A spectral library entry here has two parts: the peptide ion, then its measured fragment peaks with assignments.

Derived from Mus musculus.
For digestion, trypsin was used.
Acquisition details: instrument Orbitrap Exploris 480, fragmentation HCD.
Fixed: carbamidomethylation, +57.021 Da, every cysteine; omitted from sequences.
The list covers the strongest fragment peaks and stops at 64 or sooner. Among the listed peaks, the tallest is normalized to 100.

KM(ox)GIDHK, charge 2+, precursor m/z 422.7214
110.071:49 immonium H
129.102:35 y(1)-18
147.113:19 y(1)
223.548:13
227.807:28
242.609:13
284.174:23 y(2)
308.880:16
309.888:24
328.870:100
345.048:12
346.890:39
356.723:12
531.892:12
569.310:14 y(5)
ID confidence: high

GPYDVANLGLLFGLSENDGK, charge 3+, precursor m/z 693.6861
110.071:5
120.081:100 immonium F
127.086:6 a(2)
129.102:11 y(1)-18
130.065:4
130.086:6 y(1)-17
136.075:19 immonium Y
143.118:9 int(VA-28)
147.112:11 y(1)
155.081:7 b(2)
159.092:6
171.113:4 int(VA)
173.128:5 int(LS-28)
175.118:8
185.165:4
199.180:5
201.124:5 int(LS)
204.134:15 y(2)
205.097:7 int(FG)
217.082:4 int(SE)
227.798:6
233.165:10 int(LF-28)
261.160:4 int(LF)
285.156:5 int(VAN)
318.182:4 int(LFG)
319.160:10 y(3)
376.150:8 int(PYD)
416.178:5 y(4)-17
433.211:17
444.218:6
446.155:4
532.240:9 b(5)
544.237:5 y(5)-18
546.257:5 int(PYDVA)
562.244:15 y(5)
585.266:4 b(6)-18
601.364:4
603.269:5 b(6)
616.260:4
631.272:5 y(6)-18
632.259:4
649.277:50 y(6)
700.298:7 b(7)-17
717.320:12 b(7)
762.362:17 y(7)
801.372:6 y(8)-18
813.373:6 b(8)-17
819.382:66 y(8)
830.412:4 b(8)
869.418:4 b(9)-18
870.401:19 b(9)-17
887.425:16 b(9)
902.489:5
949.443:5
966.452:45 y(9)
968.445:5
969.401:5
982.504:6 b(10)-18
983.486:17 b(10)-17
1000.506:14 b(10)
1001.528:9
1079.530:9 y(10)
1096.579:4
1113.588:6 b(11)
ID confidence: high